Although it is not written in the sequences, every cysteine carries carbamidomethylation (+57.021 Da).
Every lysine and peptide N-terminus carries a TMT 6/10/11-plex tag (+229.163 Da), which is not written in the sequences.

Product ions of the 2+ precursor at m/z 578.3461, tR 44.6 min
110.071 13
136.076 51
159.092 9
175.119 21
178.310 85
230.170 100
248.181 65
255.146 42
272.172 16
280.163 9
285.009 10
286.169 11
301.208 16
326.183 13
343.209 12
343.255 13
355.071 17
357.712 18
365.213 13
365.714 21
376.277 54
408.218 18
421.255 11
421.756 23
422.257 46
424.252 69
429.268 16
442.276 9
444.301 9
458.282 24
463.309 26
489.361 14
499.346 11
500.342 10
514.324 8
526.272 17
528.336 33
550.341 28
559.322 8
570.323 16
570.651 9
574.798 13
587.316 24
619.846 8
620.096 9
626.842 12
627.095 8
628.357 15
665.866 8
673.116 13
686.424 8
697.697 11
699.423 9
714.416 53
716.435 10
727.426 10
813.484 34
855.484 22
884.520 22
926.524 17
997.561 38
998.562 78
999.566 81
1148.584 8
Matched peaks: {"y1": 175.119, "y2": 272.172, "y3": 343.209, "y4": 442.276, "y5": 628.357, "y6": 727.426, "y7": 855.484, "b1": 301.208, "b2": 429.268, "b3": 528.336, "b4": 714.416, "b5": 813.484, "b6": 884.520, "y2-NH3": 255.146, "y3-NH3": 326.183, "a3": 500.342, "a4": 686.424, "W immonium": 159.092, "intact tag": 230.170}
First choice: AQVWVAPR - very strong
Mods: only the fixed ones | Mass error: +1.1 ppm | Matched intensity: 30% | Backbone bonds with an ion: 7 of 7 | Order not shown by the fragments: none

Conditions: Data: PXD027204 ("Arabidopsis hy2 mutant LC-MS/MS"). Material from Arabidopsis thaliana was analysed. The sample: strain: Col-4; material: seedlings; genotype: wild type; medium: half-strength Murashige and Skoog, 1% sucrose, agar; fraction: 5. Proteolysis was carried out with trypsin. Setup: Orbitrap Fusion Lumos, HCD.